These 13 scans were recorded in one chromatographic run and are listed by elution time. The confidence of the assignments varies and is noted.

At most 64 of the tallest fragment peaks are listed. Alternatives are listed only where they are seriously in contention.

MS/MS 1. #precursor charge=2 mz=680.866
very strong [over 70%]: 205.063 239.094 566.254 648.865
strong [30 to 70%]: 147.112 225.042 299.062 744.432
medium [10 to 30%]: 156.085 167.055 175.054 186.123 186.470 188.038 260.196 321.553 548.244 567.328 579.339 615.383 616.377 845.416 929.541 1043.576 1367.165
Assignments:
- y1, 147.112
- y2, 260.196
- y5, 615.383
- y6, 744.432
- y7, 929.541
- y8, 1043.576
- b2, 205.063
- b7, 845.416
- parent-CH4SO++, 648.865
Candidate: GM[Oxidation]LNK[Carbamidomethyl]EVQQLK
Conf.: 0.75
Alternative assignments: another sequence or form (0.25)

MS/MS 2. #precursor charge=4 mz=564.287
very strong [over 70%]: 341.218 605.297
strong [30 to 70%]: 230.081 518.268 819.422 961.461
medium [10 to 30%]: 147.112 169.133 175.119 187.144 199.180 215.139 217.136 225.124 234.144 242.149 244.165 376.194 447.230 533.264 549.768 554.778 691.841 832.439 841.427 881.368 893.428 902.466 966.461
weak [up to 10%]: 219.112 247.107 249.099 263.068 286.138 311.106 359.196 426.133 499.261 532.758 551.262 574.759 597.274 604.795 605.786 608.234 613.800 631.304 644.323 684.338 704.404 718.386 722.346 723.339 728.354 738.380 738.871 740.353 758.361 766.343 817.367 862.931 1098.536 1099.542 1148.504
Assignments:
- y1, 175.119
- y3, 376.194
- y4, 447.230
- y5, 518.268
- y6, 605.297
- y7, 718.386
- y8, 832.439
- y9, 961.461
- y10, 1098.536
- y10++, 549.768
- y11++, 613.800
- y13++, 691.841
- y14+++, 499.261
- y16++, 862.931
- b2, 242.149
- b6, 644.323
- b7, 758.361
- y11-H2O++, 604.795
- b2-NH3, 225.124
- b7-H2O, 740.353
- y10 iso1, 1099.542
Candidate: LQSTVDNLGVQHENISAANSR picked at isotope +1
Conf.: 0.99
Explained intensity: 36%

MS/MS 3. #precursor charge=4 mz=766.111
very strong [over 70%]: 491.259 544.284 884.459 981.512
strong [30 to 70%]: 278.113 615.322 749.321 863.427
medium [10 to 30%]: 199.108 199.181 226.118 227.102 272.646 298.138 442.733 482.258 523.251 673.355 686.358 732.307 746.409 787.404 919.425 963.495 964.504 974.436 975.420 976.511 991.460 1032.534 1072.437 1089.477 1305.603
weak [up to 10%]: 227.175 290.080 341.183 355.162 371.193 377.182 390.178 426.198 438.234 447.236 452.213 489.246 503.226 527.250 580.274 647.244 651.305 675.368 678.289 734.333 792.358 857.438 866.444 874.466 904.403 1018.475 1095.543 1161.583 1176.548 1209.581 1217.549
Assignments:
- y5, 544.284
- y5++, 272.646
- y6, 615.322
- y7, 686.358
- y8, 787.404
- y9, 884.459
- y9++, 442.733
- y10, 981.512
- y10++, 491.259
- b2, 278.113
- b3, 377.182
- b10, 991.460
- b12, 1217.549
- y9-H2O, 866.444
- y10-H2O, 963.495
- y10-H2O++, 482.258
- y27-NH3++, 1305.603
- b6-NH3, 678.289
- b7-NH3, 749.321
- b10-NH3, 974.436
- internal PT, 199.108
- internal APG, 226.118
- internal PE, 227.102
- internal APE, 298.138
- internal PTAA, 341.183
- internal GAPE, 355.162
- internal GFNA, 390.178
- internal PEAGA, 426.198
- internal PPTAA, 438.234
- internal PGAPE, 452.213
- internal PGAPEA, 523.251
- y10-H2O iso1, 964.504
Candidate: YNVGFNAPGAPEAGATNGYNNPPTAAPGNTR picked at isotope +1
Conf.: 0.85
Alternative assignments: YNVGFNAPGAPEAGATN[Deamidated]GYNNPPTAAPGNTR (0.05)
Deamidation and a 13C precursor both add about 1 Da.
Explained intensity: 72%

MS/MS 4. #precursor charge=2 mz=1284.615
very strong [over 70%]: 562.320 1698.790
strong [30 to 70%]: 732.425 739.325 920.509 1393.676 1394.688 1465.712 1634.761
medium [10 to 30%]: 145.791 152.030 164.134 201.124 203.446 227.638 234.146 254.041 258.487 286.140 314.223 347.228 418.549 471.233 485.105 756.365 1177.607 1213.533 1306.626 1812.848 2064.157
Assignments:
- y2, 234.146
- y3, 347.228
- y5, 562.320
- y7, 732.425
- y9, 920.509
- y11, 1177.607
- y12, 1306.626
- y13, 1393.676
- y16, 1698.790
- b3, 286.140
- b7, 756.365
- b7-NH3, 739.325
- internal IS, 201.124
- y13 iso1, 1394.688
Candidate: VADLNNEISM[Oxidation]ASEEQSTGISQISK picked at isotope +1
Conf.: 0.90
Explained intensity: 60%

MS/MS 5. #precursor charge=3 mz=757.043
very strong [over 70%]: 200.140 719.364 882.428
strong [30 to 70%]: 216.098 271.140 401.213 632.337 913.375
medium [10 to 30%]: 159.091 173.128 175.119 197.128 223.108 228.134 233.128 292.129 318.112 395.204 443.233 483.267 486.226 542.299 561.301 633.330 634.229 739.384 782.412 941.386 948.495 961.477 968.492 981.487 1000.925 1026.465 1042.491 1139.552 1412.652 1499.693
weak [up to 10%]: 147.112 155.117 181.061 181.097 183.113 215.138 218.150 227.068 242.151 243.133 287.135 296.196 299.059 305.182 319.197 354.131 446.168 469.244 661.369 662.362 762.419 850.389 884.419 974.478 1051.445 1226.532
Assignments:
- y1, 175.119
- y5, 561.301
- y6, 632.337
- y7, 719.364
- y8, 882.428
- y9, 981.487
- y11, 1139.552
- y14, 1412.652
- y15, 1499.693
- b2, 228.134
- b9-NH3, 968.492
- a2, 200.140
- internal SGA, 216.098
- internal PVV, 296.196
- internal PVVM[Oxidation], 443.233
- internal PVVM[Oxidation]V, 542.299
Candidate: NIPVVM[Oxidation]VSESGASVYSASEVAR picked at isotope +1
Conf.: 0.90
Explained intensity: 42%

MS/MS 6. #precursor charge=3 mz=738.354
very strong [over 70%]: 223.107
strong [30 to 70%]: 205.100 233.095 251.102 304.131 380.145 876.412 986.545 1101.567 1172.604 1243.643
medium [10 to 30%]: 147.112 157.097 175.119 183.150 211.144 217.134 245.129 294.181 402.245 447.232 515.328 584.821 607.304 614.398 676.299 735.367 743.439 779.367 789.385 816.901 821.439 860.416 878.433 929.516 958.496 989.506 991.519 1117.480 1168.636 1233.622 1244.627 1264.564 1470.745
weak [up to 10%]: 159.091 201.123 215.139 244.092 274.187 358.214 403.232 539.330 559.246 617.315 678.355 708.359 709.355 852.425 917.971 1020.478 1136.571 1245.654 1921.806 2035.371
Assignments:
- y1, 147.112
- y2, 294.181
- y5, 607.304
- y6, 708.359
- y7, 821.439
- y8, 958.496
- y10, 1168.636
- y10++, 584.821
- y13++, 735.367
- y14++, 816.901
- y15++, 860.416
- b2, 251.102
- b3, 380.145
- b2-H2O, 233.095
- a2, 223.107
Candidate: SYEISYN[Deamidated]GEPLHLTPSEFK picked at isotope +1
Conf.: 0.90
Explained intensity: 32%

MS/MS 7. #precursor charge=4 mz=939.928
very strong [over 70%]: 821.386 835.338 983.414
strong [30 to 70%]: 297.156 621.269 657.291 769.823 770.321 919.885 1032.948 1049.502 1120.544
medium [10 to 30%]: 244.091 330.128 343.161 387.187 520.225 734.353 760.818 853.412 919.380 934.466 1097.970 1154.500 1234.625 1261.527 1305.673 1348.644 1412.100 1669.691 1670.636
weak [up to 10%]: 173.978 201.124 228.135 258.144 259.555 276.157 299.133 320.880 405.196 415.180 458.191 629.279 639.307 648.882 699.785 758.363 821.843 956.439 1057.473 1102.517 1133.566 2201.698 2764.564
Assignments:
- y2, 276.157
- y3, 405.196
- y4, 520.225
- y5, 621.269
- y6, 734.353
- y7, 821.386
- y8, 934.466
- y9, 1049.502
- y10, 1120.544
- y12, 1348.644
- b4, 458.191
- b6, 657.291
- b15++, 769.823
- b16, 1669.691
- b16++, 835.338
- b18++, 919.380
- b19++, 983.414
- b20++, 1032.948
- b22++, 1154.500
- b24++, 1261.527
- y2-H2O, 258.144
- y3-H2O, 387.187
- y10-H2O, 1102.517
- b15-H2O++, 760.818
- internal IS, 201.124
- internal QV, 228.135
- internal QD, 244.091
- internal AQP, 297.156
- internal DVD, 330.128
- internal VQD, 343.161
- internal DLAD, 415.180
- internal PAQVQD, 639.307
- b15++ iso1, 770.321
- b18++ iso1, 919.885
Candidate: GRDEAQPMGDDAHSAMPAQVQDVDLADISLTDEEK picked at isotope +2
Conf.: 0.99
Explained intensity: 84%

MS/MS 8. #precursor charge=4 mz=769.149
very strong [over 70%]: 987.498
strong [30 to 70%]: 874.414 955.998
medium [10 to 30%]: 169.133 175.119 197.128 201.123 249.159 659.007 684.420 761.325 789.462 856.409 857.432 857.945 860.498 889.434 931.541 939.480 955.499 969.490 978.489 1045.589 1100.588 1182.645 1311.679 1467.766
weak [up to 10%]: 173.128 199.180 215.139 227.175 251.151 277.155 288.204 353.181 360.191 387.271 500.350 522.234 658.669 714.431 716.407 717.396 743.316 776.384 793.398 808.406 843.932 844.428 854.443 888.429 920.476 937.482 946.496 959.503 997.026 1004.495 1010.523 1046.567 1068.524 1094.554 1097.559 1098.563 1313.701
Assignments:
- y1, 175.119
- y2, 288.204
- y3, 387.271
- y4, 500.350
- y6, 789.462
- y7, 860.498
- y8, 931.541
- y9, 1045.589
- y10, 1182.645
- y11, 1311.679
- y13, 1467.766
- y15++, 889.434
- y17+++, 658.669
- b7, 761.325
- b8, 874.414
- b9, 987.498
- b10, 1100.588
- y17-H2O++, 978.489
- b7-H2O, 743.316
- b8-H2O, 856.409
- b9-H2O, 969.490
- a9, 959.503
- internal PV-CO, 169.133
- internal SL-CO, 173.128
- internal PV, 197.128
- internal LL-CO, 199.180
- internal SL, 201.123
- internal LL, 227.175
- internal PVY, 360.191
- y17+++ iso1, 659.007
Candidate: VKDDSESLLLPVYM[Oxidation]GVEHNAASW[Oxidation]LVLR
Conf.: 0.75
Alternative assignments: another sequence or form (0.25)

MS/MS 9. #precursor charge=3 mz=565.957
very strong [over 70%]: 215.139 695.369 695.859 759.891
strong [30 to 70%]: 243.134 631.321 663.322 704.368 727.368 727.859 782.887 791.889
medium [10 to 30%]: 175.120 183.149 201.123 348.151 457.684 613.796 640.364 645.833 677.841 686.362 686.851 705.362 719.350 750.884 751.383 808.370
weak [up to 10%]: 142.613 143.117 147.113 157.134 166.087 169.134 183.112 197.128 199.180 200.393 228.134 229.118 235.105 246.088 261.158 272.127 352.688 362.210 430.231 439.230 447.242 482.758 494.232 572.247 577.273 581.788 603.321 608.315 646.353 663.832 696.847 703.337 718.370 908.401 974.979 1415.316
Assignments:
- y1, 147.113
- y4, 494.232
- y6, 704.368
- y6++, 352.688
- y12++, 677.841
- y13++, 727.368
- y14++, 791.889
- b2, 243.134
- b7, 808.370
- y4-CH4SO, 430.231
- y6-CH4SO, 640.364
- y6-H2O, 686.362
- y12-CH4SO++, 645.833
- y13-CH4SO++, 695.369
- y13-H2O++, 718.370
- y14-CH4SO++, 759.891
- y14-H2O++, 782.887
- a2, 215.139
Candidate: IEVSVELIAPIAM[Oxidation]EK and a calcium ion in place of two protons (+37.947 Da), position not fixed by the fragments
Conf.: 0.90

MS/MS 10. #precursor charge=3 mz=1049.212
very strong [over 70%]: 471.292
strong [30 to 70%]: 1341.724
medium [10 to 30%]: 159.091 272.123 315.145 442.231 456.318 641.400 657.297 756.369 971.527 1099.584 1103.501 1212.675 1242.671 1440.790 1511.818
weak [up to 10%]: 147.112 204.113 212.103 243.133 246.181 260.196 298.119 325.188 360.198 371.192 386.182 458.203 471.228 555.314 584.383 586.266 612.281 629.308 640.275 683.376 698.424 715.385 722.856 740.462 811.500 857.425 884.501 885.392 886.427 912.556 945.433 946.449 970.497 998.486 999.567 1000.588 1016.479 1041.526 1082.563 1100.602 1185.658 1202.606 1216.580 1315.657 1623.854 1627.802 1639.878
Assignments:
- y1, 147.112
- y2, 246.181
- y4, 456.318
- y5, 584.383
- y6, 641.400
- y7, 740.462
- y8, 811.500
- y9, 912.556
- y10, 999.567
- y12, 1185.658
- y13, 1242.671
- y14, 1341.724
- b2, 243.133
- b3, 371.192
- b4, 442.231
- b5, 555.314
- b7, 683.376
- b12, 1315.657
- internal VLM[Oxidation], 360.198
Candidate: LEQALGAEFEINEVLM[Oxidation]VGGESTAVGQPLVK picked at isotope +1
Conf.: 0.99
Explained intensity: 28%

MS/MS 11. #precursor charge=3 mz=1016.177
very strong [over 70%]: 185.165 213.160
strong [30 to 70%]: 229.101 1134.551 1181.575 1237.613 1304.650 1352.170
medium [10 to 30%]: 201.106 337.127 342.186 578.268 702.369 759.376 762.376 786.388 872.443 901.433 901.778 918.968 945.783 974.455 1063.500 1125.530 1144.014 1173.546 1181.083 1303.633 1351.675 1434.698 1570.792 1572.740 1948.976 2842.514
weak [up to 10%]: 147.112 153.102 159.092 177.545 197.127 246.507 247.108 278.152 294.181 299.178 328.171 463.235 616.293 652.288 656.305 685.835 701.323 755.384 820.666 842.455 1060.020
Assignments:
- y1, 147.112
- y2, 278.152
- y4, 463.235
- y5, 578.268
- y7, 762.376
- y10, 1063.500
- y11, 1134.551
- y13, 1304.650
- y22++, 1181.083
- y23++, 1237.613
- y25++, 1351.675
- b2, 213.160
- a2, 185.165
- internal LMP, 342.186
- internal PMINEA, 656.305
- y22++ iso1, 1181.575
- y25++ iso1, 1352.170
Candidate: VLMPMINEAVYTLHEGIASVDAIDNAMK picked at isotope +1
Conf.: 0.90
Explained intensity: 54%

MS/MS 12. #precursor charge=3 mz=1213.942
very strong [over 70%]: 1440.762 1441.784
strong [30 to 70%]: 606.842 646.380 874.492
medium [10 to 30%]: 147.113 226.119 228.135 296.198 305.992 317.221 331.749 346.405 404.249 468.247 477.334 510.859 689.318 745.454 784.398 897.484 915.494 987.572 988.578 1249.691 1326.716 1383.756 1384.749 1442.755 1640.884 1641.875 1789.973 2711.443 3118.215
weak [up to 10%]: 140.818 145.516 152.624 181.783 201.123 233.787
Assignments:
- y1, 147.113
- y3, 317.221
- y4, 404.249
- y6, 646.380
- y7, 745.454
- y8, 874.492
- y9, 987.572
- y11++, 606.842
- y12, 1326.716
- y13, 1383.756
- y14, 1440.762
- y16, 1640.884
- b9, 915.494
- b3-H2O, 296.198
- b8-H2O, 784.398
- b9-H2O, 897.484
- internal TV, 201.123
- internal PQ, 226.119
- internal VQ, 228.135
- internal PQIE, 468.247
- y9 iso1, 988.578
- y13 iso1, 1384.749
- y16 iso1, 1641.875
Candidate: LTVQMAGTIDEDVDFSQFSLGGNPQIEVELSGLK picked at isotope +2
Conf.: 0.90
Explained intensity: 66%

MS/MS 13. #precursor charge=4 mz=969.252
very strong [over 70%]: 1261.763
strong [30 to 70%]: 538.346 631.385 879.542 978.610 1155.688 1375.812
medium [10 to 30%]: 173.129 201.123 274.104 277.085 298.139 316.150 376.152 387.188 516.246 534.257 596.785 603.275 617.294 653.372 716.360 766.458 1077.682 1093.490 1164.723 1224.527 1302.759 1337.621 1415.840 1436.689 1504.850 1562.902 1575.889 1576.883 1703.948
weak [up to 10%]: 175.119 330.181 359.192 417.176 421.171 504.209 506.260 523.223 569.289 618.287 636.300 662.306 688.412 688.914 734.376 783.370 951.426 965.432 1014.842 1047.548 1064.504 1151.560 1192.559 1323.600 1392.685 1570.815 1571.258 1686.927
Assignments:
- y1, 175.119
- y4, 538.346
- y5, 653.372
- y6, 766.458
- y7, 879.542
- y8, 978.610
- y9, 1077.682
- y11, 1261.763
- y11++, 631.385
- y12, 1375.812
- y12++, 688.412
- y13, 1504.850
- y14, 1575.889
- y15, 1703.948
- b2, 201.123
- b3, 316.150
- b4, 387.188
- b5, 534.257
- b7, 734.376
- y15-NH3, 1686.927
- b3-H2O, 298.139
- b5-H2O, 516.246
- b6-H2O, 617.294
- b7-H2O, 716.360
- a2, 173.129
- a4, 359.192
- a5, 506.260
- internal SDA, 274.104
- internal SDAF, 421.171
- y12++ iso1, 688.914
- y14 iso1, 1576.883
Candidate: LSDAFTVVGEAEDAAHALQMIQAENPSVVLLDHLLR picked at isotope +1
Conf.: 0.95
Explained intensity: 62%

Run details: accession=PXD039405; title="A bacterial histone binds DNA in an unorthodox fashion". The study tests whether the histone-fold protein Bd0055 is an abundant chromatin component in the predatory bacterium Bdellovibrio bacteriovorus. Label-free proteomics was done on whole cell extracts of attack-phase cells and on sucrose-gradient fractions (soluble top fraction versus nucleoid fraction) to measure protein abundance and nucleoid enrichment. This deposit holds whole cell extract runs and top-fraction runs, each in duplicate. Conditions of this sample: organism: Bdellovibrio bacteriovorus; material: cells; extract: whole cell extract; method: Q Exactive, HCD, 120 min gradient. Proteolytic enzyme: trypsin. Frag. method: HCD.